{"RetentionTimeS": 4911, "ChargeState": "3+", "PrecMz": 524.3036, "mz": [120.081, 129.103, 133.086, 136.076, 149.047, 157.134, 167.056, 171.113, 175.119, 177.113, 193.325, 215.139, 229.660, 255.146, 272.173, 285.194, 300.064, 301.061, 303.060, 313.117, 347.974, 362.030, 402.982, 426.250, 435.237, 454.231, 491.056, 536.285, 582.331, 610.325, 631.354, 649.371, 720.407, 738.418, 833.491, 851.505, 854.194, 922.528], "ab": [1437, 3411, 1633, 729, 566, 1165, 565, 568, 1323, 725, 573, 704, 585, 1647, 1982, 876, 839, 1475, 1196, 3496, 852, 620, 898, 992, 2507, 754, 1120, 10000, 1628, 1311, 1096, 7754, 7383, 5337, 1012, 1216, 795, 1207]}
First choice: [+57.0215]-VKGPLGELALTYPR (weak, 60%); else something else (weak, 40%)
Measured neutral mass: 1569.889 Da
Matched peaks: {"a1": 129.103, "imm Y": 136.076, "int LG": 171.113, "y1": 175.119, "int LT": 215.139, "y2-NH3": 255.146, "y2": 272.173, "b2": 285.194, "b8^2": 426.250, "y3": 435.237, "y4": 536.285, "y5-H2O": 631.354, "y5": 649.371, "y6": 720.407, "b7": 738.418, "y7": 833.491, "b8": 851.505}

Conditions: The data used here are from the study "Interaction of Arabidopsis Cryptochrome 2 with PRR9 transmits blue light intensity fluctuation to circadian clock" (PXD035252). The sample under study is from Arabidopsis thaliana. The sample: genotype: PRR9:PRR9-GFP transgenic; material: seedlings; treatment: blue light 40 µmol m-2 s-1; time: 5 h blue light from ZT0 (ZT5); medium: MS medium with 3% sucrose; extract: GFP-Trap immunoprecipitation of PRR9-GFP, on-bead trypsin digest. Proteins were proteolysed with trypsin. How were the spectra acquired? On Orbitrap Fusion Lumos, using HCD.